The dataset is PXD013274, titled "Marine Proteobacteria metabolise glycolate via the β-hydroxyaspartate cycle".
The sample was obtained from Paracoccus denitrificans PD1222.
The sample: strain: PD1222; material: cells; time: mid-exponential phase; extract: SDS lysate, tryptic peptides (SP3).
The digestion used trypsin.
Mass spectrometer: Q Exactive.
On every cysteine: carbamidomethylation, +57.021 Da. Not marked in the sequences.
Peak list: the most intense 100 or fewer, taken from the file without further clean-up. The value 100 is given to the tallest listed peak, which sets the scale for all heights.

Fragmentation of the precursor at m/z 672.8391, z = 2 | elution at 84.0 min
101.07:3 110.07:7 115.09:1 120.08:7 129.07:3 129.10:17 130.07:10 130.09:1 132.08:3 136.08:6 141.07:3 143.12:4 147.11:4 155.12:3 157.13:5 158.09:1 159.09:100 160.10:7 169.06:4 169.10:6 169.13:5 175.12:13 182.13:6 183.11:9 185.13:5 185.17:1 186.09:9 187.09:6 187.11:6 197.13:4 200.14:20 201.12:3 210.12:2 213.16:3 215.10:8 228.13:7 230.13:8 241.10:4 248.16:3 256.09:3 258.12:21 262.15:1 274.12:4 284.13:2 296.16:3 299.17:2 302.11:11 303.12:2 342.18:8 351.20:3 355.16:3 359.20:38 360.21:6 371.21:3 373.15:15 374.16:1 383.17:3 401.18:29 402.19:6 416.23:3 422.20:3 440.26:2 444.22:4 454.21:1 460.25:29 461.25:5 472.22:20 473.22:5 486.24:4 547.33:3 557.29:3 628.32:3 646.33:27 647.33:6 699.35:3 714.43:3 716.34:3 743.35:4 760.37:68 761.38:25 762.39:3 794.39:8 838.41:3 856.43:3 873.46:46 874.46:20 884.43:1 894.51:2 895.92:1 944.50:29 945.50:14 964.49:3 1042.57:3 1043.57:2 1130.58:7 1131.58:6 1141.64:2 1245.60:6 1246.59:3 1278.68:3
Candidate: VDWAINWTPSR
Confidence: 99%
Formula: C62H89N17O17; Precursor error: +1.0 ppm; Intensity explained: 78%; Bonds covered: 10 of 10; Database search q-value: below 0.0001; Protein: DNA topoisomerase 4 subunit B (parE, A1B339); Neutral mass: 1343.664 Da
Fragment assignments: 157.13 [internal-AI-28], 158.09 [y(1)-17], 159.09 [immonium W], 160.10 [immonium W 13C], 175.12 [y(1)], 185.13 [internal-AI], 187.11 [a(2)], 200.14 [internal-IN-28], 215.10 [b(2)], 228.13 [internal-IN], 230.13 [internal-WA-28], 258.12 [internal-WA], 262.15 [y(2)], 274.12 [internal-DW-28], 299.17 [internal-AIN], 302.11 [internal-DW], 303.12 [internal-DW 13C], 342.18 [y(3)-17], 359.20 [y(3)], 360.21 [y(3) 13C], 371.21 [internal-WAI], 373.15 [internal-DWA], 374.16 [internal-DWA 13C], 383.17 [b(3)-18], 401.18 [b(3)], 402.19 [b(3) 13C], 444.22 [a(4)], 454.21 [b(4)-18], 460.25 [y(4)], 461.25 [y(4) 13C], 472.22 [b(4)], 473.22 [b(4) 13C], 486.24 [internal-DWAI], 628.32 [y(5)-18], 646.33 [y(5)], 647.33 [y(5) 13C], 699.35 [b(6)], 743.35 [y(6)-17], 760.37 [y(6)], 761.38 [y(6) 13C], 762.39 [y(6) 13C2], 856.43 [y(7)-17], 873.46 [y(7)], 874.46 [y(7) 13C], 944.50 [y(8)], 945.50 [y(8) 13C], 1130.58 [y(9)], 1131.58 [y(9) 13C], 1245.60 [y(10)], 1246.59 [y(10) 13C]